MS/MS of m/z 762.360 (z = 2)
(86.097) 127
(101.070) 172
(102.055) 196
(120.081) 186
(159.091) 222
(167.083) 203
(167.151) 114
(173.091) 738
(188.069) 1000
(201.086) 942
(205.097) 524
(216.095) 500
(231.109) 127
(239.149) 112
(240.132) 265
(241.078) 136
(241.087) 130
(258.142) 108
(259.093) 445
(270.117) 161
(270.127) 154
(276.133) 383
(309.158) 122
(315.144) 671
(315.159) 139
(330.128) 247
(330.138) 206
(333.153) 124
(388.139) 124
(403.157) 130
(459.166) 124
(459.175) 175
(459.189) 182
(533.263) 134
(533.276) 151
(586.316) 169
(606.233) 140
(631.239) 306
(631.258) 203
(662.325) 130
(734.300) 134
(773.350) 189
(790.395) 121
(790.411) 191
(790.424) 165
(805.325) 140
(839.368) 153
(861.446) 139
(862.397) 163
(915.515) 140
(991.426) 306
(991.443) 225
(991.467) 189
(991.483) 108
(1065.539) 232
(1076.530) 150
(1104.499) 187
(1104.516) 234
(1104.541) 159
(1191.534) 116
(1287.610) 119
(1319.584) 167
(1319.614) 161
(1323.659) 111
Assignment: AEEEFQKELSQW [99%]
PTMs: none
Formula: C68H98N16O24
Calculated monoisotopic mass: 1522.6940 Da
Share of listed intensity explained: 45%
Bonds covered: 10 of 11
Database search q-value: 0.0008
Neutral mass: 1522.705 Da
Matched peaks:
- imm. L/I, 86.097
- imm. Q, 101.070
- imm. E, 102.055
- imm. F, 120.081
- imm. W, 159.091
- a2, 173.091
- b2, 201.086
- y1, 205.097
- y2-18, 315.144
- b3, 330.128
- y2, 333.153
- y3-17, 403.157
- b4, 459.175
- y4, 533.276
- b5, 606.233
- y5, 662.325
- b6, 734.300
- y6, 790.411
- b7, 862.397
- b8, 991.443
- y8, 1065.539
- a9, 1076.530
- b9, 1104.516
- b10, 1191.534
- b11, 1319.614

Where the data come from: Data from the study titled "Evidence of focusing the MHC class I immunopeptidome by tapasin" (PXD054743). The sample material stems from Homo sapiens. Sample details: strain: LCL 721.220; material: B-lymphoblast cell line; genotype: HLA-B*44:05 with tapasin; extract: MHC class I immunoaffinity purified peptides, acid eluted; fraction: 4. Which protease was used? None; the peptides were measured undigested. Spectra were acquired on TripleTOF 5600.